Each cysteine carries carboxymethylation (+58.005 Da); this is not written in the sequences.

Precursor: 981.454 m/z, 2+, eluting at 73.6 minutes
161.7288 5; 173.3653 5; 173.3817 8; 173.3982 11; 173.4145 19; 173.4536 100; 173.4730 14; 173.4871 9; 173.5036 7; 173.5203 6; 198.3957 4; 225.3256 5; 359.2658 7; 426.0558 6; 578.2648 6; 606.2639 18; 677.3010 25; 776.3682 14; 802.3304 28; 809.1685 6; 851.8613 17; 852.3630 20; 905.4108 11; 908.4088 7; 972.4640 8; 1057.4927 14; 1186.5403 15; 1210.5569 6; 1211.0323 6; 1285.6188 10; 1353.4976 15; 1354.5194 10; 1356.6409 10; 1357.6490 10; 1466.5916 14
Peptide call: (pyro)-QQTQHAVEGDCDIHVLK
P(correct): 99%
Modified residues: cyclisation to pyroglutamate on the N-terminus
Formula: C82H128N24O30S
Calculated mass: 1960.8949 Da
Share of listed intensity explained: 52%
Bonds covered: 9 of 16
Residues whose order the peaks leave open: Q1-H5, G9-D12
Assigned peaks: 359.2658 -> y3; 578.2648 -> a5; 606.2639 -> b5; 677.3010 -> b6; 776.3682 -> b7; 802.3304 -> b14 2+; 851.8613 -> b15 2+; 852.3630 -> b15 2+ isotope; 905.4108 -> b8; 908.4088 -> b16 2+; 972.4640 -> parent-H2O 2+; 1057.4927 -> y9; 1186.5403 -> y10; 1285.6188 -> y11; 1353.4976 -> b12; 1356.6409 -> y12; 1357.6490 -> y12 isotope; 1466.5916 -> b13

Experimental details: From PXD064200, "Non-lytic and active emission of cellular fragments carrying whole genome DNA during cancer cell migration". Biological source: Mus musculus. Digest: trypsin. Which instrument? Orbitrap Fusion.